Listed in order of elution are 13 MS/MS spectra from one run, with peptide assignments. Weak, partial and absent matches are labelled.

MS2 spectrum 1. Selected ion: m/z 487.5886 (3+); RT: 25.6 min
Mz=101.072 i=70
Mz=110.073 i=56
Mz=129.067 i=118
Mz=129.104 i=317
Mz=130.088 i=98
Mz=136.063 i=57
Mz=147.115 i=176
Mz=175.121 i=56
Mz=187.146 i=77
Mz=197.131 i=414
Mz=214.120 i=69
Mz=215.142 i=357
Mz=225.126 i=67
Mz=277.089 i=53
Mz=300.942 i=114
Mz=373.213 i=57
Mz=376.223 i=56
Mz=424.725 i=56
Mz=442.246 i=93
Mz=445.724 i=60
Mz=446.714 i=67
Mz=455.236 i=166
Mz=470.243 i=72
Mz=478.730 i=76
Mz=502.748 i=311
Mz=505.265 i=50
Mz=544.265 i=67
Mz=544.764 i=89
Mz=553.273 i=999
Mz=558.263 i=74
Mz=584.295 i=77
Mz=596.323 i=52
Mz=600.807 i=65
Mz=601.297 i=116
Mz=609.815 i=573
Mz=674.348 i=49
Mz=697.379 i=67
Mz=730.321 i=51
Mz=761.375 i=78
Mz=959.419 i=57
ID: EILTNNRDETQK
Confidence in the match: 99%
Competing matches: none close
Mods: none | Monoisotopic mass: 1459.7267 Da | Bonds covered: 7 of 11 | Neutral mass: 1459.744 Da
Ions assigned:
  553.27 y9^2+
  609.82 y10^2+
  215.14 a2
  129.10 y1-18
  502.75 y8^2+
  147.12 y1
  601.30 y10-17^2+
  130.09 y1-17
  544.76 y9-17^2+
  101.07 Q immonium
  225.13 b2-18
  544.27 y9-18^2+
  600.81 y10-18^2+
  445.72 y7^2+
  376.22 y3
  505.27 y4

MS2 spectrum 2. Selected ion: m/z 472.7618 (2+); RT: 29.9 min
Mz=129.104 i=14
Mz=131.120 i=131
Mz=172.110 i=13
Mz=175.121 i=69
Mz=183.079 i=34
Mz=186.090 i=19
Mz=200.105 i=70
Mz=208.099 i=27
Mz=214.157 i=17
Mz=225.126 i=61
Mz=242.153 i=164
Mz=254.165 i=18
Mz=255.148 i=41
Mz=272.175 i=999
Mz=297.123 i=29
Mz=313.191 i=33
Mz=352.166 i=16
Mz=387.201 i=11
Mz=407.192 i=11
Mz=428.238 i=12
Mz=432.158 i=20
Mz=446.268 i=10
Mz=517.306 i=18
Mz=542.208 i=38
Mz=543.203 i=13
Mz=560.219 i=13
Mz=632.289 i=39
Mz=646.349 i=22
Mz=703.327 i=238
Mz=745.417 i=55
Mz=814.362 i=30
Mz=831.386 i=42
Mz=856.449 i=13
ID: AQVEAGLEK
Confidence in the match: 90%
Competing matches: none close
Mods: none | Monoisotopic mass: 943.4975 Da | Bonds covered: 4 of 8 | Neutral mass: 943.509 Da
Ions assigned:
  200.11 b2
  745.42 y7
  183.08 b2-17
  646.35 y6
  517.31 y5
  129.10 y1-18
  172.11 a2
  856.45 y8-17
  428.24 y8-18^2+
  446.27 y4
Likely co-fragmented peptide: IQANMDPR (2+), giving y1 175.12, b2 242.15, y2 272.18, b3 313.19, y3 387.20, y5 632.29, y6 703.33, y7 831.39

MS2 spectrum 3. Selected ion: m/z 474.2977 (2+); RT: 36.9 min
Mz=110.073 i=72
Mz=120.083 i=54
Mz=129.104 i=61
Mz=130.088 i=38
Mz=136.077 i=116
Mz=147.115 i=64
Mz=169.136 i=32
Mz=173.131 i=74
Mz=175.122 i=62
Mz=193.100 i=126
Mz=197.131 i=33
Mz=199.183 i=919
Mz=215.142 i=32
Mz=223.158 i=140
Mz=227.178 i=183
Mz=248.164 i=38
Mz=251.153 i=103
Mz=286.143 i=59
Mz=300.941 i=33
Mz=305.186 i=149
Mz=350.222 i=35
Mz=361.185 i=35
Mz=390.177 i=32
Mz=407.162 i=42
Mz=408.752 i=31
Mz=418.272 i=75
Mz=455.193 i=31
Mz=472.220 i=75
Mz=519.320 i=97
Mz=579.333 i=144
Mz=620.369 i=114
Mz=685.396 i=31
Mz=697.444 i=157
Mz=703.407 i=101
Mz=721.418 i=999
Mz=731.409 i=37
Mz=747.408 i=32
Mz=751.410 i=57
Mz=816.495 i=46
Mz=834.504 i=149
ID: IITTTLGTK
Confidence in the match: 99%
Competing matches: none close
Mods: none | Monoisotopic mass: 946.5699 Da | Bonds covered: 8 of 8 | Neutral mass: 946.581 Da
Ions assigned:
  721.42 y7
  199.18 a2
  227.18 b2
  834.50 y8
  305.19 y3
  620.37 y6
  703.41 y7-18
  519.32 y5
  418.27 y4
  147.12 y1
  129.10 y1-18
  816.50 y8-18
  248.16 y2
  130.09 y1-17
  197.13 int(IT-18)
  215.14 int(IT)
  408.75 y8-18^2+

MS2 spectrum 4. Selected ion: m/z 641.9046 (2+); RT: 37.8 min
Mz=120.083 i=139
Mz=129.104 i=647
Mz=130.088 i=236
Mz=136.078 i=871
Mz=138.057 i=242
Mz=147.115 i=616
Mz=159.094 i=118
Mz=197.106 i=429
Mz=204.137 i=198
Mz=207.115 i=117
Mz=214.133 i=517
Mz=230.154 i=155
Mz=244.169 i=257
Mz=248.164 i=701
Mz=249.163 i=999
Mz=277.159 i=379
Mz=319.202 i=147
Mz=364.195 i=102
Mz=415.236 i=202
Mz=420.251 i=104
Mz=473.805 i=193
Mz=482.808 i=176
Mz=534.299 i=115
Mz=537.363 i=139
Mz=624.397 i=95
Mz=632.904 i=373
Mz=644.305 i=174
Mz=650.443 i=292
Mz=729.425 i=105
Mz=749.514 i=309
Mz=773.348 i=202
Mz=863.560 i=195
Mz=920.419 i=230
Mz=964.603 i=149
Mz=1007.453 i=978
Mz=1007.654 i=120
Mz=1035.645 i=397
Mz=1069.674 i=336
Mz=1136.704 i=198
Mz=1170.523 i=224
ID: GRPIIIVNTATK
Confidence in the match: 99%
Competing matches: none close
Mods: none | Monoisotopic mass: 1281.7769 Da | Bonds covered: 8 of 11 | Neutral mass: 1281.795 Da
Ions assigned:
  248.16 y2
  129.10 y1-18
  147.12 y1
  214.13 b2
  197.11 b2-17
  1035.65 b10
  632.90 precursor-18^2+
  1069.67 y10
  749.51 b7
  650.44 b6
  130.09 y1-17
  1136.70 b11
  863.56 b8
  473.81 b9-18^2+
  482.81 b9^2+
  230.15 y2-18
  964.60 b9
  319.20 y3
  537.36 b5
  1007.65 a10
  534.30 y5
  729.43 y7-17
  420.25 y4
Likely co-fragmented peptide: IYSFENDGNPK (2+), giving y2 244.17, b2 277.16, y4 415.24, y6 644.31, y7 773.35, y8 920.42, y9 1007.45, y10 1170.52

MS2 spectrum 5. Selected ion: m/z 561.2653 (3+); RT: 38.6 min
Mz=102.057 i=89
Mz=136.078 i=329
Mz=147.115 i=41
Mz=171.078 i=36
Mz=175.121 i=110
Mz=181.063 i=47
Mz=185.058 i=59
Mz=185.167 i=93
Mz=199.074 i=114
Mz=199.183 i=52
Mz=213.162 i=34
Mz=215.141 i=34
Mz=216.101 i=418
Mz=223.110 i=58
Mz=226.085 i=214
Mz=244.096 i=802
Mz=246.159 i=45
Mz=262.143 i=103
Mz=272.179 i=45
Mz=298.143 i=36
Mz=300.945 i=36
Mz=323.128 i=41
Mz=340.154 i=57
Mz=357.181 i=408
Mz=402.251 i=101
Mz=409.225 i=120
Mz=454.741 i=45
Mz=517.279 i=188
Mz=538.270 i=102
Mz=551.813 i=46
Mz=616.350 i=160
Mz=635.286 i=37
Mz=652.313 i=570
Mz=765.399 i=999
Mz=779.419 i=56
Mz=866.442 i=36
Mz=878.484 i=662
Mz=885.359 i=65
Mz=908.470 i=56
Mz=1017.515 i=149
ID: NTHGADGYSYVDLNR
Confidence in the match: 99%
Competing matches: none close
Mods: none | Monoisotopic mass: 1680.7492 Da | Bonds covered: 7 of 14 | Neutral mass: 1680.774 Da
Ions assigned:
  216.10 b2
  136.08 Y immonium
  517.28 y4
  616.35 y5
  199.07 b2-17
  175.12 y1
  402.25 y3
  885.36 b9-18
  779.42 y6
  866.44 y7
Likely co-fragmented peptide: NEIINEYAR (2+), giving b2 244.10, y2 246.16, b3 357.18, y3 409.23, y4 538.27, y5 652.31, y6 765.40, y7 878.48

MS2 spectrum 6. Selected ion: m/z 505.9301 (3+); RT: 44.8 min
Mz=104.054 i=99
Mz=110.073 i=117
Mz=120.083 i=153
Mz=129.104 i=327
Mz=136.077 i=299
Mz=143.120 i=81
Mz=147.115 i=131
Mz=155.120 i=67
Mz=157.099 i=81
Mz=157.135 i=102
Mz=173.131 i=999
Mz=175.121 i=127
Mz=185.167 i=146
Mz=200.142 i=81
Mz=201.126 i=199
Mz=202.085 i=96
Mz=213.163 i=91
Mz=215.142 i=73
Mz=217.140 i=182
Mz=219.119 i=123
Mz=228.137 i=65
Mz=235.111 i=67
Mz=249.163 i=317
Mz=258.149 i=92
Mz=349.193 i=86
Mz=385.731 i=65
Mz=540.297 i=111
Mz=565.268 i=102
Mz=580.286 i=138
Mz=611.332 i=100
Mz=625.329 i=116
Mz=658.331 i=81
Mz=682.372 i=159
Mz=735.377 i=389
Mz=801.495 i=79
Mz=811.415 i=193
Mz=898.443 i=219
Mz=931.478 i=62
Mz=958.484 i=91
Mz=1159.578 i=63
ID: SIGVSNFEAAHLDR
Confidence in the match: 99%
Competing matches: none close
Mods: none | Monoisotopic mass: 1514.7478 Da | Bonds covered: 9 of 13 | Neutral mass: 1514.768 Da
Ions assigned:
  173.13 a2
  129.10 int(GV-28)
  201.13 b2
  811.42 y7
  682.37 y6
  120.08 F immonium
  580.29 y10^2+
  175.12 y1
  110.07 H immonium
  540.30 y4
  611.33 y5
  202.09 int(SN)
  258.15 b3
  958.48 y8
  658.33 y12^2+
  157.10 int(GV)

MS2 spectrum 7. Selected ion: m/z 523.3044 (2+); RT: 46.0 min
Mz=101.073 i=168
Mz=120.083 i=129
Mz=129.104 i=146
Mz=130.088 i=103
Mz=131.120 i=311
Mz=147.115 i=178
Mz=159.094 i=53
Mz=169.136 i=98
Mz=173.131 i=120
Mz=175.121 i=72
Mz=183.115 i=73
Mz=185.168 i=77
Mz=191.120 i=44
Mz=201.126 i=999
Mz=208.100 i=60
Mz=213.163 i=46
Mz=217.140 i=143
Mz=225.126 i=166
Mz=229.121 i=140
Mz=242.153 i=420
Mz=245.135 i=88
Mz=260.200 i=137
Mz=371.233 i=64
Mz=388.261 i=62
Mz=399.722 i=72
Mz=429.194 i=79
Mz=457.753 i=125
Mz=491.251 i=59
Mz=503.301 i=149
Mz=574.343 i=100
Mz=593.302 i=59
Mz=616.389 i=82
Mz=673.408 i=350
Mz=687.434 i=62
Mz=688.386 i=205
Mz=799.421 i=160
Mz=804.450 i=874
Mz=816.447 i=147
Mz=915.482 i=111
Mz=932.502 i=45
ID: LQMGLTNIR
Confidence in the match: 99%
Competing matches: none close
Mods: none | Monoisotopic mass: 1044.5750 Da | Bonds covered: 6 of 8 | Neutral mass: 1044.594 Da
Ions assigned:
  804.45 y7
  242.15 b2
  673.41 y6
  101.07 Q immonium
  225.13 b2-17
  503.30 y4
  457.75 y8-18^2+
  915.48 y8-17
  616.39 y5
  175.12 y1
  932.50 y8

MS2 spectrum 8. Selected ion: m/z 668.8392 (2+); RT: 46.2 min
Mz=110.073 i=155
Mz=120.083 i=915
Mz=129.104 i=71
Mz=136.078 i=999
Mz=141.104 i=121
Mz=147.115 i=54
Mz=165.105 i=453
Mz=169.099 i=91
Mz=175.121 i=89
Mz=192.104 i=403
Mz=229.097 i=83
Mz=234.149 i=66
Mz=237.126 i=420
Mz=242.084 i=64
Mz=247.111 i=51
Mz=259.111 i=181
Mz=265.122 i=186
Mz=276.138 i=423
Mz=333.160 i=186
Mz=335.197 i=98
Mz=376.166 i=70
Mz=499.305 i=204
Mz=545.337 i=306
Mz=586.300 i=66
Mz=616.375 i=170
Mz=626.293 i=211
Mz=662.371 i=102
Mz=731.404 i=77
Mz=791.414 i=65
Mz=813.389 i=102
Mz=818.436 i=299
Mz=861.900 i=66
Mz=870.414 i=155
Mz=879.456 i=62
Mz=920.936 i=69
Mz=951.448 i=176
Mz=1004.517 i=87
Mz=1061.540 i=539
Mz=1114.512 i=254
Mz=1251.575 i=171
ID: FQGWSDAPLTSK
Confidence in the match: 99%
Competing matches: none close
Mods: none | Monoisotopic mass: 1335.6459 Da | Bonds covered: 9 of 11 | Neutral mass: 1335.664 Da
Ions assigned:
  120.08 F immonium
  1061.54 y10
  276.14 b2
  545.34 y5
  818.44 y8
  333.16 b3
  259.11 b2-17
  616.38 y6
  141.10 int(AP-28)
  335.20 y3
  169.10 int(AP)
  1004.52 y9
  731.40 y7
  129.10 y1-18
  586.30 y11-18^2+
  234.15 y2
  147.12 y1

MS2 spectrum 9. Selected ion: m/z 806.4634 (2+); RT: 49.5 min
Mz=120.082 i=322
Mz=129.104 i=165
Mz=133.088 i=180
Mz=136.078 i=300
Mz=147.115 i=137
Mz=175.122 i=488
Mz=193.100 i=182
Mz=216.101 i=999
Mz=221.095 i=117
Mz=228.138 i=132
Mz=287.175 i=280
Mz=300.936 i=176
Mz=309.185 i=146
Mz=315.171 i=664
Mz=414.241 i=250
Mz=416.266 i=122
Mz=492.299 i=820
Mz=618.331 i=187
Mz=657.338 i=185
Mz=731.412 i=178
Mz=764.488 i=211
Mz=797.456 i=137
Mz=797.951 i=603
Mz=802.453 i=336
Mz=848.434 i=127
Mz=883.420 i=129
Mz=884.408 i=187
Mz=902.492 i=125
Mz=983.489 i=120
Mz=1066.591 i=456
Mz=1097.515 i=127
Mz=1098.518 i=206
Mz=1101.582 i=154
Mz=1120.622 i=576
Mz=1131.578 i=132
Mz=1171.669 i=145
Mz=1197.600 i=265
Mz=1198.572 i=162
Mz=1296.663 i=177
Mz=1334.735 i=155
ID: RANVPIIPGSDGFIR
Confidence in the match: 90%
Competing matches: none close
Mods: none | Monoisotopic mass: 1610.8893 Da | Bonds covered: 4 of 14 | Neutral mass: 1610.912 Da
Ions assigned:
  492.30 y4
  797.95 precursor-17^2+
  1120.62 b11
  175.12 y1
  120.08 F immonium
  764.49 b7
  1171.67 y11
  797.46 precursor-18^2+
  848.43 y8

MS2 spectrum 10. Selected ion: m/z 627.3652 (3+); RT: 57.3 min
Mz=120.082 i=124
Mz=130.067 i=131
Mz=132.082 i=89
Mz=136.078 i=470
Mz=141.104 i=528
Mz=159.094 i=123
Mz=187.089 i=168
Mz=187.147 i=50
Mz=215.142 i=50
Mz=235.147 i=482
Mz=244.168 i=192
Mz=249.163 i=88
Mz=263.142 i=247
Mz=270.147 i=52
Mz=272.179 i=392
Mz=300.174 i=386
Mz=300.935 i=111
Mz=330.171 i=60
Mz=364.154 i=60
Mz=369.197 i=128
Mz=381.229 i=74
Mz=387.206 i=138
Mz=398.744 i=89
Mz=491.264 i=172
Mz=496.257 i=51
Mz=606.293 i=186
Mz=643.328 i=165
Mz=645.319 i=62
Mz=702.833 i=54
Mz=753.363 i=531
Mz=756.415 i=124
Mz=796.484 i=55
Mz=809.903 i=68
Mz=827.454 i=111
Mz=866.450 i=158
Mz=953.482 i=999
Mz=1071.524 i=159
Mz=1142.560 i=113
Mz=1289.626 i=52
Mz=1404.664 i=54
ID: TPTKLDLLDSPGVLWPK
Confidence in the match: 60%
Competing matches: none close
Neutral mass: 1879.074 Da
Ions assigned:
  244.17 y2
  491.26 y9-17^2+
  159.09 W immonium
  398.74 y7^2+
  796.48 y7

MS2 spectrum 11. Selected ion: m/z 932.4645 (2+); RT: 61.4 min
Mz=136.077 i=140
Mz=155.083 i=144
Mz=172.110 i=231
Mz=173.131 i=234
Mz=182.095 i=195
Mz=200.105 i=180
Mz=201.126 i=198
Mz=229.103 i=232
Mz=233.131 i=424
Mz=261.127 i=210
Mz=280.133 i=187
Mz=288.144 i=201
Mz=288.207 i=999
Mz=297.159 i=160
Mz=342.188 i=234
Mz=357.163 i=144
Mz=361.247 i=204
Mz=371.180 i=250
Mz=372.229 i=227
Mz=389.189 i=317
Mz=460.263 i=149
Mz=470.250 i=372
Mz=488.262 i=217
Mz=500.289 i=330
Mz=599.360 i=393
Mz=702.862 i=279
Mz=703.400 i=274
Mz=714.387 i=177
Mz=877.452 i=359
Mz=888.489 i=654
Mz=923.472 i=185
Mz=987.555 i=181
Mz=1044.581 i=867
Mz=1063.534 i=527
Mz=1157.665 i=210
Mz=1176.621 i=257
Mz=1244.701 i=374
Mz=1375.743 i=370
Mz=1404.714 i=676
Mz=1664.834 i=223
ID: QAPYPMLWYDVPDIR
Confidence in the match: 90%
Competing matches: none close
Mods: none | Monoisotopic mass: 1862.9025 Da | Bonds covered: 10 of 14 | Neutral mass: 1862.914 Da
Ions assigned:
  288.21 y2
  1404.71 y11
  1063.53 y8
  233.13 int(PY-28)
  599.36 y5
  877.45 y7
  500.29 y4
  702.86 y11^2+
  1176.62 y9
  342.19 int(PML)
  229.10 int(PM)
  172.11 a2
  1664.83 y13
  261.13 int(PY)
  182.10 b2-18
  280.13 b3-17
  923.47 precursor-18^2+
  200.11 b2
  714.39 y6
  297.16 b3
  136.08 Y immonium
Likely co-fragmented peptide: SIMGVMSLGVGQGADVTIK (2+), giving b2 201.13, y3 361.25, b4 389.19, b5 488.26, y9 888.49, y10 987.56, y11 1044.58, y12 1157.67, y13 1244.70, y14 1375.74

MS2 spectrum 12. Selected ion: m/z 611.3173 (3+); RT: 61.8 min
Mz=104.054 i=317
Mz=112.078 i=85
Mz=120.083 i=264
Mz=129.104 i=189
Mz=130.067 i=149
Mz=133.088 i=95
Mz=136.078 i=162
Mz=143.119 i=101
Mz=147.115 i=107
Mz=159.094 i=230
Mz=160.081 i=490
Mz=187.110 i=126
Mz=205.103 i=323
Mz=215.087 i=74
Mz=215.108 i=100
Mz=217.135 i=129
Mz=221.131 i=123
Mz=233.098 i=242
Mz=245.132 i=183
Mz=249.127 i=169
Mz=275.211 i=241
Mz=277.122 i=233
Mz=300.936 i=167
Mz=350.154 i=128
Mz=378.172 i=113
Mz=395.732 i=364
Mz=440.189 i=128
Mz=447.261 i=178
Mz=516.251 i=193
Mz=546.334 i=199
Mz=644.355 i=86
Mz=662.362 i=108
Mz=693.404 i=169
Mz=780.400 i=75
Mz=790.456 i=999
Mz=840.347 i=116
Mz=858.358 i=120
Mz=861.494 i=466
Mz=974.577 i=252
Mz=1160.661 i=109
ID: MTFEYWLAPFVGDKK
Confidence in the match: 99%
Competing matches: none close
Mods: none | Monoisotopic mass: 1830.9015 Da | Bonds covered: 11 of 14 | Neutral mass: 1830.930 Da
Ions assigned:
  790.46 y7
  861.49 y8
  395.73 y7^2+
  205.10 a2
  104.05 M immonium
  120.08 F immonium
  974.58 y9
  233.10 b2
  275.21 y2
  277.12 int(FE)
  159.09 W immonium
  546.33 y5
  516.25 int(PFVGD)
  129.10 y1-18
  245.13 int(PF)
  447.26 y4
  249.13 int(TF)
  693.40 y6
  136.08 Y immonium
  217.14 int(PF-28)
  350.15 int(YW)
  440.19 int(FEY)
  187.11 y3-17^2+
  221.13 int(TF-28)
  858.36 b6
  840.35 b6-18
  378.17 int(TFE)
  1160.66 y10
  662.36 y11^2+
  147.12 y1
  215.09 b2-18

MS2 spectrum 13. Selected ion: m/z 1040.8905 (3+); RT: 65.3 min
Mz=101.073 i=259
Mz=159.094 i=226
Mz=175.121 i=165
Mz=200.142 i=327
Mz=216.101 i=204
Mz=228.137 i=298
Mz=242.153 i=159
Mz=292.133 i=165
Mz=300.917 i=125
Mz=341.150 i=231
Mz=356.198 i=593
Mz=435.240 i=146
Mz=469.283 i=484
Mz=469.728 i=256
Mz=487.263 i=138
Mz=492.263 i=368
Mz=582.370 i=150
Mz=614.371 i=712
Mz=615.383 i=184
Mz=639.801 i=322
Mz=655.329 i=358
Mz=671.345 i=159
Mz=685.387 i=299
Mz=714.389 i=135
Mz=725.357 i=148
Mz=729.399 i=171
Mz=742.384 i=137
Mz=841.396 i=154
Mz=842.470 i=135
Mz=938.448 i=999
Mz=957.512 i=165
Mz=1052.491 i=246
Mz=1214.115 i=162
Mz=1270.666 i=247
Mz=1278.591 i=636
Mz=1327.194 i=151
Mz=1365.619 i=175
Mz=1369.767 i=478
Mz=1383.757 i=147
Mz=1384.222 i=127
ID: NLQLILNAMNVHSVFANGNLDIDPTQIR
Confidence in the match: 90%
Competing matches: none close
Mods: none | Monoisotopic mass: 3119.6186 Da | Bonds covered: 8 of 27 | Neutral mass: 3119.650 Da
Ions assigned:
  614.37 y5
  356.20 b3
  469.28 b4
  200.14 a2
  228.14 b2
  101.07 Q immonium
  729.40 y6
  957.51 y8
  175.12 y1
  582.37 b5

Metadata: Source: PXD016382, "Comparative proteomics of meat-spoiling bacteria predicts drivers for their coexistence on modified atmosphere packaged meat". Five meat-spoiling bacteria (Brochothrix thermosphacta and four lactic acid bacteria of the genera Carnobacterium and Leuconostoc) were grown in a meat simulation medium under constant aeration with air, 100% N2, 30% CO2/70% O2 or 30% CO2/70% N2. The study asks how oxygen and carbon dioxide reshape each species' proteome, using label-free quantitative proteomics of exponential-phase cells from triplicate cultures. The sample: material: bacterial cells; medium: meat simulation medium; time: exponential growth phase. Proteins were proteolysed with trypsin. Spectra were acquired by HCD fragmentation; the instrument was Q Exactive HF-X.